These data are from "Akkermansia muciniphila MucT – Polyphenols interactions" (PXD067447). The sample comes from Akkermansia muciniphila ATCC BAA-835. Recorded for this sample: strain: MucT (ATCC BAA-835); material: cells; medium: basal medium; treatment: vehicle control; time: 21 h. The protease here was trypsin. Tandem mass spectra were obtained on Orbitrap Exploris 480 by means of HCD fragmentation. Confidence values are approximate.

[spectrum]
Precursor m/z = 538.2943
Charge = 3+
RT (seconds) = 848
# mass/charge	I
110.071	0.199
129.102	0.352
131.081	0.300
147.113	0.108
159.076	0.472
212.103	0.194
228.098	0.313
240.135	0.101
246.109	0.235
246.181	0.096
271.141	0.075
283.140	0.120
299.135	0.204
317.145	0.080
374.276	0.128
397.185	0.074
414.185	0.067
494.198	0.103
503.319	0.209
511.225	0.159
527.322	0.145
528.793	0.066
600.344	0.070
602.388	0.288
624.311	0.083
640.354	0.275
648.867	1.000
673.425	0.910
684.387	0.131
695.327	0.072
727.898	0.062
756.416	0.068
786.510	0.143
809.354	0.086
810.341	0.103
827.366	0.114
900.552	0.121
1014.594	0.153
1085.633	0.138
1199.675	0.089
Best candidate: TGSAPNANNIAVEKVK (confidence 99%)
Modifications: none
Precursor error: +1.9 ppm
Cleavages seen: 15 of 15
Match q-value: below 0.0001
From protein: 4Fe-4S ferredoxin iron-sulfur binding domain protein (Amuc_0984, B2UQS8)
Position in protein: 138-153
Protein's organism: Akkermansia muciniphila
Precursor neutral mass: 1611.861 Da
Labelled peaks: 129.102 = y1-18 | 131.081 = a2 | 147.113 = y1 | 159.076 = b2 | 212.103 = int PN | 228.098 = b3-18 | 246.109 = b3 | 246.181 = y2 | 283.140 = int APN | 299.135 = b4-18 | 317.145 = b4 | 374.276 = y3 | 397.185 = int PNAN | 503.319 = y4 | 511.225 = int PNANN | 600.344 = y11^2+ | 602.388 = y5 | 624.311 = int PNANNI | 640.354 = y12-17^2+ | 648.867 = y12^2+ | 673.425 = y6 | 684.387 = y13^2+ | 727.898 = y14^2+ | 756.416 = y15^2+ | 786.510 = y7 | 809.354 = b9-18 | 810.341 = b9-17 | 827.366 = b9 | 900.552 = y8 | 1014.594 = y9 | 1085.633 = y10 | 1199.675 = y11